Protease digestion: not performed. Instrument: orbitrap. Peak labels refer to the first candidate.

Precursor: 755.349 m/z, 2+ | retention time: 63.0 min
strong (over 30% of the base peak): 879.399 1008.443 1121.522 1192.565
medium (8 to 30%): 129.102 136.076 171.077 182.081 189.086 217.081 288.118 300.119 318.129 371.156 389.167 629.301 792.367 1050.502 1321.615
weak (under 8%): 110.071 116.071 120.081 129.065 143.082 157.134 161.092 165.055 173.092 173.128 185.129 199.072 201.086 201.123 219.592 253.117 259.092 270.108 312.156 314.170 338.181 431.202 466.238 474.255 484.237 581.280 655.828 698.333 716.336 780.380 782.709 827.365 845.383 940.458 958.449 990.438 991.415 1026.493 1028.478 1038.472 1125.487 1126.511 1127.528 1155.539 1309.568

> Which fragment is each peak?
y7 at 1008.443 | y6 at 879.399 | y8 at 1121.522 | y9 at 1192.565 | b4 at 389.167 | y4 at 629.301 | y5 at 792.367 | Imm-Y at 136.076 | b3-H2O at 300.119 | b2 at 189.086 | b2-H2O at 171.077 | b3 at 318.129 | b4-H2O at 371.156 | y1 at 182.081 | y10 at 1321.615 | int SEA at 288.118 | int SE at 217.081 | a2 at 161.092 | int EA at 201.086 | y3 at 466.238 | y7-H2O at 990.438 | y2 at 338.181 | int SE-H2O at 199.072 | y6-H2O++ at 431.202 | int EA-CO at 173.092 | y7-NH3 at 991.415 | int AI-CO at 157.134 | int SEA-H2O at 270.108 | int EAI at 314.170 | b5-H2O at 484.237 | int AI at 185.129

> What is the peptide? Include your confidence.
  TSEAIESYYQRY (firm, 99%)

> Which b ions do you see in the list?
b2, b3 and b4.